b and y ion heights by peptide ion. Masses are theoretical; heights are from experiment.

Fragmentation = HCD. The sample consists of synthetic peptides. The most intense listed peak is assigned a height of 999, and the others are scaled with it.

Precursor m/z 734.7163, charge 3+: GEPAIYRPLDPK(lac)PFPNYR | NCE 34
m/z 175.119; rel_int 147; assignment y1
m/z 187.071; rel_int 105; assignment b2
m/z 275.143; rel_int 22; assignment y4 2+
m/z 284.124; rel_int 30; assignment b3
m/z 338.182; rel_int 11; assignment y2
m/z 355.161; rel_int 38; assignment b4
m/z 397.203; rel_int 46; assignment y6 2+
m/z 452.225; rel_int 11; assignment y3
m/z 468.245; rel_int 26; assignment b5
m/z 497.261; rel_int 8; assignment y7 2+
m/z 545.788; rel_int 48; assignment y8 2+
m/z 549.278; rel_int 213; assignment y4
m/z 696.346; rel_int 52; assignment y5
m/z 786.420; rel_int 32; assignment y12 2+
m/z 787.410; rel_int 21; assignment b7
m/z 793.399; rel_int 999; assignment y6
m/z 867.952; rel_int 189; assignment y13 2+
m/z 924.494; rel_int 138; assignment y14 2+
m/z 960.012; rel_int 128; assignment y15 2+
m/z 993.515; rel_int 22; assignment y7
m/z 1008.539; rel_int 121; assignment y16 2+
m/z 1090.568; rel_int 490; assignment y8
m/z 1112.573; rel_int 92; assignment b10
m/z 1205.595; rel_int 10; assignment y9
m/z 1209.626; rel_int 10; assignment b11
m/z 1409.742; rel_int 13; assignment b12
m/z 1415.732; rel_int 35; assignment y11

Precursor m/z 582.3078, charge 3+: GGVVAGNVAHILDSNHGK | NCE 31
m/z 115.050; rel_int 841; assignment b2
m/z 147.113; rel_int 999; assignment y1
m/z 204.134; rel_int 139; assignment y2
m/z 214.119; rel_int 942; assignment b3
m/z 313.187; rel_int 158; assignment b4
m/z 329.151; rel_int 80; assignment y6 2+
m/z 341.193; rel_int 165; assignment y3
m/z 384.224; rel_int 79; assignment b5
m/z 441.246; rel_int 94; assignment b6
m/z 488.272; rel_int 128; assignment b11 2+
m/z 542.268; rel_int 140; assignment y5
m/z 546.283; rel_int 281; assignment y10 2+
m/z 657.295; rel_int 189; assignment y6
m/z 681.350; rel_int 299; assignment y13 2+
m/z 716.868; rel_int 584; assignment y14 2+
m/z 766.402; rel_int 663; assignment y15 2+
m/z 770.379; rel_int 273; assignment y7
m/z 844.447; rel_int 24; assignment y17 2+
m/z 883.463; rel_int 33; assignment y8
m/z 975.537; rel_int 39; assignment b11
m/z 1020.522; rel_int 74; assignment y9
m/z 1091.559; rel_int 217; assignment y10
m/z 1190.628; rel_int 15; assignment y11

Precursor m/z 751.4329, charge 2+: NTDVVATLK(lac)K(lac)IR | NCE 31
m/z 175.119; rel_int 255; assignment y1
m/z 216.098; rel_int 785; assignment b2
m/z 288.203; rel_int 104; assignment y2
m/z 331.125; rel_int 597; assignment b3
m/z 430.193; rel_int 398; assignment b4
m/z 451.787; rel_int 13; assignment y6 2+
m/z 488.319; rel_int 146; assignment y3
m/z 529.262; rel_int 87; assignment b5
m/z 600.299; rel_int 30; assignment b6
m/z 664.377; rel_int 7; assignment b11 2+
m/z 688.435; rel_int 220; assignment y4
m/z 701.346; rel_int 4; assignment b7
m/z 801.519; rel_int 198; assignment y5
m/z 814.430; rel_int 4; assignment b8
m/z 902.567; rel_int 444; assignment y6
m/z 973.604; rel_int 999; assignment y7
m/z 1014.547; rel_int 19; assignment b9
m/z 1072.672; rel_int 758; assignment y8
m/z 1171.741; rel_int 123; assignment y9
m/z 1286.768; rel_int 237; assignment y10
m/z 1327.747; rel_int 6; assignment b11

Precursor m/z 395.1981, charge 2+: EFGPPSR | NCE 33
m/z 175.119; rel_int 558; assignment y1
m/z 228.632; rel_int 277; assignment y4 2+
m/z 257.143; rel_int 10; assignment y5 2+
m/z 262.151; rel_int 135; assignment y2
m/z 277.118; rel_int 10; assignment b2
m/z 359.204; rel_int 999; assignment y3
m/z 456.257; rel_int 314; assignment y4
m/z 513.278; rel_int 899; assignment y5
m/z 660.346; rel_int 40; assignment y6

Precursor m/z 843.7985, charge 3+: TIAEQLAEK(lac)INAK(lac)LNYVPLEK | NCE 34
m/z 147.113; rel_int 114; assignment y1
m/z 215.139; rel_int 144; assignment b2
m/z 276.155; rel_int 111; assignment y2
m/z 286.176; rel_int 65; assignment b3
m/z 389.239; rel_int 69; assignment y3
m/z 486.292; rel_int 999; assignment y4
m/z 585.361; rel_int 110; assignment y5
m/z 656.361; rel_int 63; assignment b6
m/z 727.398; rel_int 48; assignment b7
m/z 748.424; rel_int 45; assignment y6
m/z 856.441; rel_int 88; assignment b8
m/z 862.467; rel_int 170; assignment y7
m/z 975.551; rel_int 155; assignment y8
m/z 1056.557; rel_int 103; assignment b9
m/z 1175.667; rel_int 58; assignment y9
m/z 1354.721; rel_int 67; assignment b12

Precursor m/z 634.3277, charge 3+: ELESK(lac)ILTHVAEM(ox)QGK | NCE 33
m/z 147.113; rel_int 477; assignment y1
m/z 204.134; rel_int 311; assignment y2
m/z 243.134; rel_int 578; assignment b2
m/z 332.193; rel_int 132; assignment y3
m/z 372.177; rel_int 54; assignment b3
m/z 458.221; rel_int 739; assignment y8 2+
m/z 479.228; rel_int 233; assignment y4
m/z 508.745; rel_int 455; assignment y9 2+
m/z 565.287; rel_int 717; assignment y10 2+
m/z 608.271; rel_int 220; assignment y5
m/z 621.829; rel_int 753; assignment y11 2+
m/z 679.308; rel_int 903; assignment y6
m/z 721.887; rel_int 302; assignment y12 2+
m/z 765.403; rel_int 999; assignment y13 2+
m/z 778.376; rel_int 656; assignment y7
m/z 829.925; rel_int 689; assignment y14 2+
m/z 886.467; rel_int 99; assignment y15 2+
m/z 915.435; rel_int 430; assignment y8
m/z 1016.483; rel_int 546; assignment y9
m/z 1129.567; rel_int 631; assignment y10
m/z 1242.651; rel_int 196; assignment y11

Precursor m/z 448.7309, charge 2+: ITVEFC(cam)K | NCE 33
m/z 147.113; rel_int 400; assignment y1
m/z 215.139; rel_int 269; assignment b2
m/z 292.131; rel_int 38; assignment y4 2+
m/z 307.143; rel_int 999; assignment y2
m/z 454.212; rel_int 796; assignment y3
m/z 583.254; rel_int 562; assignment y4
m/z 682.323; rel_int 752; assignment y5
m/z 783.371; rel_int 752; assignment y6

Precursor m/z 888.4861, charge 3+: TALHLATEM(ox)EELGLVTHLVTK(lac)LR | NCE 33
m/z 173.092; rel_int 233; assignment b2
m/z 175.119; rel_int 790; assignment y1
m/z 288.203; rel_int 128; assignment y2
m/z 423.235; rel_int 637; assignment b4
m/z 469.793; rel_int 155; assignment y7 2+
m/z 488.319; rel_int 164; assignment y3
m/z 520.317; rel_int 252; assignment y8 2+
m/z 536.319; rel_int 543; assignment b5
m/z 557.266; rel_int 101; assignment b10 2+
m/z 569.851; rel_int 159; assignment y9 2+
m/z 589.367; rel_int 486; assignment y4
m/z 607.356; rel_int 374; assignment b6
m/z 654.904; rel_int 145; assignment y11 2+
m/z 688.435; rel_int 690; assignment y5
m/z 711.446; rel_int 96; assignment y12 2+
m/z 801.519; rel_int 896; assignment y6
m/z 837.446; rel_int 130; assignment b8
m/z 938.578; rel_int 602; assignment y7
m/z 984.482; rel_int 163; assignment b9
m/z 1039.626; rel_int 999; assignment y8
m/z 1064.570; rel_int 282; assignment y18 2+
m/z 1121.112; rel_int 153; assignment y19 2+
m/z 1138.694; rel_int 619; assignment y9
m/z 1242.567; rel_int 202; assignment b11
m/z 1251.778; rel_int 183; assignment y10
m/z 1308.800; rel_int 634; assignment y11
m/z 1412.673; rel_int 140; assignment b13
m/z 1421.884; rel_int 224; assignment y12
m/z 1525.757; rel_int 105; assignment b14

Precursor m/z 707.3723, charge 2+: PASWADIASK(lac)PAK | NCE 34
m/z 147.113; rel_int 177; assignment y1
m/z 169.097; rel_int 608; assignment b2
m/z 218.150; rel_int 58; assignment y2
m/z 256.129; rel_int 419; assignment b3
m/z 315.203; rel_int 706; assignment y3
m/z 442.208; rel_int 57; assignment b4
m/z 513.246; rel_int 59; assignment b5
m/z 515.319; rel_int 124; assignment y4
m/z 579.811; rel_int 227; assignment y10 2+
m/z 602.351; rel_int 182; assignment y5
m/z 628.273; rel_int 152; assignment b6
m/z 634.320; rel_int 38; assignment b12 2+
m/z 673.388; rel_int 249; assignment y6
m/z 786.472; rel_int 167; assignment y7
m/z 812.394; rel_int 29; assignment b8
m/z 899.426; rel_int 27; assignment b9
m/z 901.499; rel_int 298; assignment y8
m/z 972.536; rel_int 386; assignment y9
m/z 1158.615; rel_int 999; assignment y10
m/z 1245.647; rel_int 278; assignment y11
m/z 1316.684; rel_int 125; assignment y12

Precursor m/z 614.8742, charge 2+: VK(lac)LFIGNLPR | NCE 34
m/z 175.119; rel_int 71; assignment y1
m/z 272.172; rel_int 88; assignment y2
m/z 300.192; rel_int 463; assignment b2
m/z 385.256; rel_int 36; assignment y3
m/z 413.276; rel_int 158; assignment b3
m/z 499.299; rel_int 33; assignment y4
m/z 556.320; rel_int 287; assignment y5
m/z 560.344; rel_int 22; assignment b4
m/z 565.340; rel_int 9; assignment y9 2+
m/z 669.404; rel_int 220; assignment y6
m/z 816.473; rel_int 585; assignment y7
m/z 929.557; rel_int 999; assignment y8
m/z 1129.673; rel_int 48; assignment y9

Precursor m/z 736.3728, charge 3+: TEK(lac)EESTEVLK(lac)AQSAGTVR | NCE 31
m/z 175.119; rel_int 999; assignment y1
m/z 231.098; rel_int 113; assignment b2
m/z 274.187; rel_int 124; assignment y2
m/z 431.214; rel_int 228; assignment b3
m/z 432.257; rel_int 104; assignment y4
m/z 495.272; rel_int 19; assignment y9 2+
m/z 503.294; rel_int 130; assignment y5
m/z 553.248; rel_int 21; assignment b9 2+
m/z 590.326; rel_int 655; assignment y6
m/z 689.299; rel_int 50; assignment b5
m/z 718.384; rel_int 810; assignment y7
m/z 776.331; rel_int 37; assignment b6
m/z 789.421; rel_int 753; assignment y8
m/z 809.396; rel_int 10; assignment b13 2+
m/z 989.537; rel_int 397; assignment y9
m/z 1006.421; rel_int 37; assignment b8
m/z 1017.000; rel_int 42; assignment b18 2+
m/z 1102.621; rel_int 130; assignment y10
m/z 1105.490; rel_int 170; assignment b9
m/z 1201.690; rel_int 10; assignment y11
m/z 1218.574; rel_int 45; assignment b10

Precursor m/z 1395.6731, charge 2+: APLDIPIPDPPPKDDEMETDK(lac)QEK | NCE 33
m/z 169.097; rel_int 119; assignment b2
m/z 276.155; rel_int 72; assignment y2
m/z 282.181; rel_int 85; assignment b3
m/z 397.208; rel_int 999; assignment b4
m/z 510.292; rel_int 667; assignment b5
m/z 604.330; rel_int 149; assignment y4
m/z 607.345; rel_int 247; assignment b6
m/z 720.429; rel_int 153; assignment b7
m/z 820.405; rel_int 118; assignment y6
m/z 881.396; rel_int 167; assignment y14 2+
m/z 929.922; rel_int 867; assignment y15 2+
m/z 932.509; rel_int 253; assignment b9
m/z 949.447; rel_int 82; assignment y7
m/z 1035.962; rel_int 91; assignment y17 2+
m/z 1080.488; rel_int 71; assignment y8
m/z 1141.031; rel_int 57; assignment y19 2+
m/z 1209.530; rel_int 94; assignment y9
m/z 1324.557; rel_int 92; assignment y10
m/z 1664.732; rel_int 95; assignment y13
m/z 1858.838; rel_int 564; assignment y15